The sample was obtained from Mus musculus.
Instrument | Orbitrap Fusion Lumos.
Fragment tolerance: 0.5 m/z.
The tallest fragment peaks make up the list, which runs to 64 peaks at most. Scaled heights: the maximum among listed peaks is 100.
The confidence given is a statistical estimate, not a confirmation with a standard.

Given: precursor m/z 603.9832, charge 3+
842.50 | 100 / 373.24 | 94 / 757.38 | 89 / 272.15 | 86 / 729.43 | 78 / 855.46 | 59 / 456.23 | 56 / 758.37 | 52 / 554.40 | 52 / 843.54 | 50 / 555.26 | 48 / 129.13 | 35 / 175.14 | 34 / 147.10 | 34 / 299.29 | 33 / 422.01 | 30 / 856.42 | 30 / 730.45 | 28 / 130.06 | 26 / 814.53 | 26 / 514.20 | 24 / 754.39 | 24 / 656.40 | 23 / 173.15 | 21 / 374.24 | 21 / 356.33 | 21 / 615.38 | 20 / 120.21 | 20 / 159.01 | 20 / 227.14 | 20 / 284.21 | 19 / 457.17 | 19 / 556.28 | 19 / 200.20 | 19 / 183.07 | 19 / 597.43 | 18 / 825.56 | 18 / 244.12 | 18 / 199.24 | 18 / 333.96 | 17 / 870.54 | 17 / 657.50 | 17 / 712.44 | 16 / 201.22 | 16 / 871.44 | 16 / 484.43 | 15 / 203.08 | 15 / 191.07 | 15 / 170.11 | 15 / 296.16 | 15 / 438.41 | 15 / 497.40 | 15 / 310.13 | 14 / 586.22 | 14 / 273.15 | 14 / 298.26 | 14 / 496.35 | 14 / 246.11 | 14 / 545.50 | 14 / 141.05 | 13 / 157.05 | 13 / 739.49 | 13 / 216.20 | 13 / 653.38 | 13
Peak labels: 129.13 y1-H2O, 147.10 y1, 299.29 y3-H2O, 456.23 b4, 457.17 b4 isotope, 514.20 y5-H3PO4, 615.38 y6-H3PO4, 656.40 b6, 729.43 y7-H3PO4 or a7, 757.38 b7, 758.37 b7 isotope, 870.54 b8
Top candidate: KEPTVTTILNTQS(+79.97)IGK
Match confidence: 85%
Not ruled out: KEPTVTTILNT(+79.97)QSIGK (prob. 10%)
Mods: phosphorylation on S13; Chemical formula: C75H133N20O29P; Error: -0.4 ppm; Intensity explained: 27%; Bonds covered: 5 of 15; Measured neutral mass: 1808.928 Da